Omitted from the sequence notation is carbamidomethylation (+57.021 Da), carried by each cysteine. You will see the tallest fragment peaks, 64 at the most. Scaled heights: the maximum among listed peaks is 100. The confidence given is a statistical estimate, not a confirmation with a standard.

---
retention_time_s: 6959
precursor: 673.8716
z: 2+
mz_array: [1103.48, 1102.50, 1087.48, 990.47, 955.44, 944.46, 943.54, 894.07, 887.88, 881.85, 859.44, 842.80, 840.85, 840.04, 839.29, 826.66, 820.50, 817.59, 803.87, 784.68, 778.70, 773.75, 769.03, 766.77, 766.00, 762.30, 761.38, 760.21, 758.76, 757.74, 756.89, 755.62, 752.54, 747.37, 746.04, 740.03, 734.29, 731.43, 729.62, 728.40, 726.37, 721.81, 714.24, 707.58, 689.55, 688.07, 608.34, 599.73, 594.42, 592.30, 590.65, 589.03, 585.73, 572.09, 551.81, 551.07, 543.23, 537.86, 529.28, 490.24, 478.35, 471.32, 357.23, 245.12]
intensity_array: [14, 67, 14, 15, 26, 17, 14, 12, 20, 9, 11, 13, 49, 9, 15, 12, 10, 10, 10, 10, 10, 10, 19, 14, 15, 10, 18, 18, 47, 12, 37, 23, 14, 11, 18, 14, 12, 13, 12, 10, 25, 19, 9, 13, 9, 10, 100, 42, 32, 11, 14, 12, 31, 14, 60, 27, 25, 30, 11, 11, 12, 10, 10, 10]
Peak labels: y2 245.12 | b4 357.23 | b10^2 551.81 | b11^2 608.34 | b7 726.37 | y6 734.29 | b9 955.44 | y8 990.47 | b10 1102.50 | b10 13C 1103.48
Top candidate: DAGLKQLNDFLL, 0.99
Mods: none
Chemical formula: C61H99N15O19
Matched intensity: 27%
Bond coverage: 6 of 11
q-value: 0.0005
Precursor neutral mass: 1345.729 Da
Order not shown by the fragments: D1-L4, K5-Q6, N8-D9

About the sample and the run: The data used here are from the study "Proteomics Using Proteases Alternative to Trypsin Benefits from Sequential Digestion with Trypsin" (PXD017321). Sample: Schizosaccharomyces pombe OY26. Experimental condition: strain: oy26; material: whole cell lysate; extract: in-gel digest with AspN. The protease here was Asp-N. Measured on LTQ Orbitrap Elite (CID). MS2 resolution: low (0.5 m/z tolerance).